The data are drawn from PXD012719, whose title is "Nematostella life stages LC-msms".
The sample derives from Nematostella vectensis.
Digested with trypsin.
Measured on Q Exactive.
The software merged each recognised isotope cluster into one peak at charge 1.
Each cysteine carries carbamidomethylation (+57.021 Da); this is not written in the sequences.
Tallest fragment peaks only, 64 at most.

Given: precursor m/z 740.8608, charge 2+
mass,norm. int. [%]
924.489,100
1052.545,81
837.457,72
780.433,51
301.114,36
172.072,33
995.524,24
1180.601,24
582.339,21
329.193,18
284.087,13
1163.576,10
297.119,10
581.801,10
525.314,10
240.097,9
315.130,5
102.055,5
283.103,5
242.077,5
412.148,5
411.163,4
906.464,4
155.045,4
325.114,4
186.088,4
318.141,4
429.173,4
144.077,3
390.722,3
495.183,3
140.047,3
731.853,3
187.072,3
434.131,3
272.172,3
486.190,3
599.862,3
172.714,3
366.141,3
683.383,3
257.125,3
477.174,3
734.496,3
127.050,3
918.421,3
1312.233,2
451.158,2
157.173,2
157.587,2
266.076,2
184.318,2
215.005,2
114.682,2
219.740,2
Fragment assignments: 272.172: y2 | 329.193: y3 | 525.314: y5 | 582.339: y6 | 683.383: y7 | 780.433: y8 | 390.722: y8²⁺ | 837.457: y9 | 924.489: y10 | 995.524: y11 | 1052.545: y12 | 1180.601: y13 | 172.072: b2 | 301.114: b3 | 429.173: b4 | 486.190: b5 | 1163.576: y13-NH3 | 581.801: y13-H2O²⁺ | 155.045: b2-NH3 | 283.103: b3-H2O | 284.087: b3-NH3 | 411.163: b4-H2O | 412.148: b4-NH3 | 144.077: a2 | 731.853: precursor-H2O²⁺ | 186.088: int(QG) | 187.072: int(GE) | 257.125: int(QGA) | 297.119: int(GEQ-H2O) | 315.130: int(GEQ) | 102.055: imm E
Match: NGEQGASGPTGPVGPR
Match probability: 99%
Bond coverage: 12 of 15; Protein: Uncharacterized protein (NEMVEDRAFT_v1g204742, A7S046); Location: 789-804; Species: Nematostella vectensis; Observed mass: 1479.707 Da; Stretches of unproven order: N1-G2, P12-V13, P15-R16